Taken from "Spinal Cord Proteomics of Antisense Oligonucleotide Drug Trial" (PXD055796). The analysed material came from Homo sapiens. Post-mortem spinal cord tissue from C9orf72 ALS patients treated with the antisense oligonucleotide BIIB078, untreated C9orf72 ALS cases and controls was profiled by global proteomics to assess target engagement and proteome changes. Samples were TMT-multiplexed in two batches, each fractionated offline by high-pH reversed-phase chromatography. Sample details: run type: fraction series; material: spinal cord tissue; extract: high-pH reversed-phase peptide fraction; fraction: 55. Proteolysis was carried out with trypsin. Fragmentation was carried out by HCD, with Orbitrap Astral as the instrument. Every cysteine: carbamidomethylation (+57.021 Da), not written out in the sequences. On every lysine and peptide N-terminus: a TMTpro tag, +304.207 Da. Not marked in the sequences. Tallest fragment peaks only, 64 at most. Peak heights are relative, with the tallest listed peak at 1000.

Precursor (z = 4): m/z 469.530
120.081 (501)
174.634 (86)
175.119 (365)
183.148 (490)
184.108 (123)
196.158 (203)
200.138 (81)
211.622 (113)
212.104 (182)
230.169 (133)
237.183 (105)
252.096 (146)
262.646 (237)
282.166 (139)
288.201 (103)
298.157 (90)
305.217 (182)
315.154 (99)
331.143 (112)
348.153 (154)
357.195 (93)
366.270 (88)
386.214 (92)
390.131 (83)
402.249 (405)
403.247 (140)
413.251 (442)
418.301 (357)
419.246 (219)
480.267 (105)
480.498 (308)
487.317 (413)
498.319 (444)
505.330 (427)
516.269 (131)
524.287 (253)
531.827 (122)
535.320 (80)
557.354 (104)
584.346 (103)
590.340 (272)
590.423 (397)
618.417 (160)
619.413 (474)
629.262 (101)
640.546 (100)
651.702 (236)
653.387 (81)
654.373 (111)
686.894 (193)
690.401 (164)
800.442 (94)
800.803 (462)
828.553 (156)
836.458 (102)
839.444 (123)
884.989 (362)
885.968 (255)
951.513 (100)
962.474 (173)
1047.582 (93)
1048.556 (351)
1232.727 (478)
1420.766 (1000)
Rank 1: ISLPLPNFSSLNLR
Match confidence: 0.99
Competing matches: nothing close
Formula: C80[13C]7H144N20[15N]2O23
Monoisotopic mass: 1874.0950 Da
Cleavages seen: 8 of 13
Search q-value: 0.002
From protein: Vimentin (VIM, P08670)
Residues: 411-424
Taxon: Homo sapiens
Order not shown by the fragments: P4-L5, P6-N7, F8-L11
Fragment annotation:
120.08 imm F
175.12 y1
288.20 y2
305.22 intact tag
402.25 y3
418.30 b1
487.32 b2-H2O
505.33 b2
524.29 y9²⁺
584.35 y5-H2O
590.42 a3
618.42 b3
828.55 b5
836.46 y7